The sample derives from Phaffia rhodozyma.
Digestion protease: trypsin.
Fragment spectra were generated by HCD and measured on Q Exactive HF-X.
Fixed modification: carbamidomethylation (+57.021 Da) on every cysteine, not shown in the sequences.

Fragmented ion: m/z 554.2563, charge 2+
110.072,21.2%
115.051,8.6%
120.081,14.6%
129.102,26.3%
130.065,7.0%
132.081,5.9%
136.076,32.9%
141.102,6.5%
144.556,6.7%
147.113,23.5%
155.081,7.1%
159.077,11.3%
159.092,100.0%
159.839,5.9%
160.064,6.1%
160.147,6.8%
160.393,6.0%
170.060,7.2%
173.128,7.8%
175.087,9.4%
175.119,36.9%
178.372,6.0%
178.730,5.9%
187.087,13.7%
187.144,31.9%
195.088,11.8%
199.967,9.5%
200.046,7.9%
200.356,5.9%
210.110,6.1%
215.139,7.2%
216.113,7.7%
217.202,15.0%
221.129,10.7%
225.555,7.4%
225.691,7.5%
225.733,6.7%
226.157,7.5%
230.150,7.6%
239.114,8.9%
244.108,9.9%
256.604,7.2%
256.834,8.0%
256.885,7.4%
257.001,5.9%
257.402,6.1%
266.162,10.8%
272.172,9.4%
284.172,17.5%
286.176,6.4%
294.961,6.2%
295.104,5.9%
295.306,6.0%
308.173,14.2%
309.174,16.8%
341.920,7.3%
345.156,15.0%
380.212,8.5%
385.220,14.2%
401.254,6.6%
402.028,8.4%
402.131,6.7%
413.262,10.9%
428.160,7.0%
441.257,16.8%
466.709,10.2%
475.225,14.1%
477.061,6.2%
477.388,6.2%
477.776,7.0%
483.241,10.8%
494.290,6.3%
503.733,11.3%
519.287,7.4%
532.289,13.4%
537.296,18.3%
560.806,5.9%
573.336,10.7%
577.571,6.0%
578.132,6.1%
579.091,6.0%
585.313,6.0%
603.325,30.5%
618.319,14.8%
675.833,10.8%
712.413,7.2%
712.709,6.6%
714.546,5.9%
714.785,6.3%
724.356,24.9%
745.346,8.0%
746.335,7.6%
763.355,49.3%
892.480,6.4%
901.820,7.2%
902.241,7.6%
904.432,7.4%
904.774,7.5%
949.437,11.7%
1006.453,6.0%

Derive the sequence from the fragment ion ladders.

The precursor sits at m/z 554.2563 with charge 2+, so the neutral mass is 1106.498 Da.

y fragments, read from the C-terminus, starting with one water and one proton (19.018):
y1 147.113: +128.095 = K
y2 284.172: +137.059 = H
y3 385.220: +101.048 = T
y4 532.289: +147.069 = F
y5 603.325: +71.036 = A
y6 763.355: +160.030 = C(+57.02)
y7 949.437: +186.082 = W
y8 1006.453: +57.016 = G
Subtract the last y ion from the whole peptide (MH+): 101.05 = T

Here is the b series, read from the N-terminus and starting from a proton (1.007):
b2 159.077: +158.070 = possibly A + S, or G + T
b3 345.156: +186.079 = W

This spectrum was matched to TGWCAFTHK, which has a computed mass of 1106.497 Da.

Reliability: 0.99
Peak annotations: 110.072 [immonium H], 120.081 [immonium F], 129.102 [y1-H2O], 147.113 [y1], 159.077 [b2], 159.092 [immonium W], 266.162 [y2-H2O], 284.172 [y2], 345.156 [b3], 385.220 [y3], 466.709 [y7-NH3++], 475.225 [y7++], 503.733 [y8++], 532.289 [y4], 585.313 [y5-H2O], 603.325 [y5], 745.346 [y6-H2O], 746.335 [y6-NH3], 763.355 [y6], 949.437 [y7], 1006.453 [y8]